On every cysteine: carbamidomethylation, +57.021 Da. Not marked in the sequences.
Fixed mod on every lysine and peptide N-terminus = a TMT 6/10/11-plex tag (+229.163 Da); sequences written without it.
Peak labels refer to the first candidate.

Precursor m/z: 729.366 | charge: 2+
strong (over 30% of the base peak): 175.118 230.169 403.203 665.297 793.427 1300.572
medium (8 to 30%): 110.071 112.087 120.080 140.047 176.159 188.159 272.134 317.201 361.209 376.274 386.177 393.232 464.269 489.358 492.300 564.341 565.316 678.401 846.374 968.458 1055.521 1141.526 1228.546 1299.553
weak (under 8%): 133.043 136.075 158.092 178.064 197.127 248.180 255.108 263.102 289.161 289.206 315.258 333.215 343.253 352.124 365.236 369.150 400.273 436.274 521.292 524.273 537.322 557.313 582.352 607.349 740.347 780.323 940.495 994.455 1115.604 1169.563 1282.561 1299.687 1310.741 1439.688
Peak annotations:
* 175.12 = y1 +R
* 289.16 = y2 +N
* 403.20 = y3 +N
* 665.30 = y5 +FD
* 780.32 = y6 +D
* 994.46 = y8 +TI
* 1141.53 = y9 +F
* 317.20 = b1 +S
* 464.27 = b2 +F
* 565.32 = b3 +T
* 678.40 = b4 +I
* 793.43 = b5 +D
* 940.50 = b6 +F
* 1055.52 = b7 +D
* 1169.56 = b8 +N
* 158.09 = y1-NH3
* 272.13 = y2-NH3
* 386.18 = y3-NH3
* 289.21 = a1
* 436.27 = a2
* 537.32 = a3
* 263.10 = internal DF
* 112.09 = R-NH3 immonium
* 120.08 = F immonium
* 230.17 = intact tag
Matches:
1. SFTIDFDNNR (secure, 99%)
PTMs: only the fixed ones; Molecular formula: C61[13C]4H97N16[15N]O21; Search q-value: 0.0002; Source protein: Beta-galactosidase (NEMVEDRAFT_v1g167821, A7S8R3); Residues: 24-33; Protein's organism: Nematostella vectensis; Neutral mass: 1456.717 Da; Order taken from the database: none

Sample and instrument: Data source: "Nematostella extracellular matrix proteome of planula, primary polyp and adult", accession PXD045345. Source organism: Nematostella vectensis. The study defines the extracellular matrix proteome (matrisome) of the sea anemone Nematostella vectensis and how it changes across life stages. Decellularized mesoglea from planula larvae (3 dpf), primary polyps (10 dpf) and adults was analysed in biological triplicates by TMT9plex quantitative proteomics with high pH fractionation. Recorded for this sample: material: decellularized mesoglea (extracellular matrix). Digestion of the proteins employed trypsin. The spectra were recorded on Q Exactive.